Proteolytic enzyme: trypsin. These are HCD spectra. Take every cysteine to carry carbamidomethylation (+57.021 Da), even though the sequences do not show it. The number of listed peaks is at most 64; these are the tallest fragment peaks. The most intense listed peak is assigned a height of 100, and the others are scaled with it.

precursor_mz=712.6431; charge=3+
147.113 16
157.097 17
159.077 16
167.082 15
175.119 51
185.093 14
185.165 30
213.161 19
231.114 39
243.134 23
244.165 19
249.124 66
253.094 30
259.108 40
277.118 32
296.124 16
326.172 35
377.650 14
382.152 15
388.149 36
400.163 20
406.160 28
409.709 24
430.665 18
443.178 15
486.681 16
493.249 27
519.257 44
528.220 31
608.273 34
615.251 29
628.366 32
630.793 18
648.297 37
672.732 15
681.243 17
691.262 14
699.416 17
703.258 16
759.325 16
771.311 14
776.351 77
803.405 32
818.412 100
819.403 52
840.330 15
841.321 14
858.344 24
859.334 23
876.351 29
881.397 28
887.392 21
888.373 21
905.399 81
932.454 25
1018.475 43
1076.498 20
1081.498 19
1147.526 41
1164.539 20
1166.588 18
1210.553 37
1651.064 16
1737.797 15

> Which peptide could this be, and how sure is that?
HDFQSSSSPSEEPLDMSQK
Conf.: 0.99
Competing matches: none

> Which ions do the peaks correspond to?
147.113 y1+; 493.249 y4+; 608.273 y5+; 818.412 y7+; 409.709 y7++; 1076.498 y9+; 630.793 y11++; 253.094 b2+; 400.163 b3+; 528.220 b4+; 615.251 b5+; 876.351 b8+; 296.124 y5-NH3++; 382.152 b3-H2O+; 771.311 b7-H2O+; 858.344 b8-H2O+; 859.334 b8-NH3+; 326.172 int PLD; 443.178 int PSEE

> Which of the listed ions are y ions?
y1, y4, y5, y7, y9 and y11.

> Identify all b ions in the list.
b2, b3, b4, b5 and b8.

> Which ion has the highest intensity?
Assignment for m/z 818.412: y7+, i.e. the last 7 residues (PLDMSQK), charge 1+.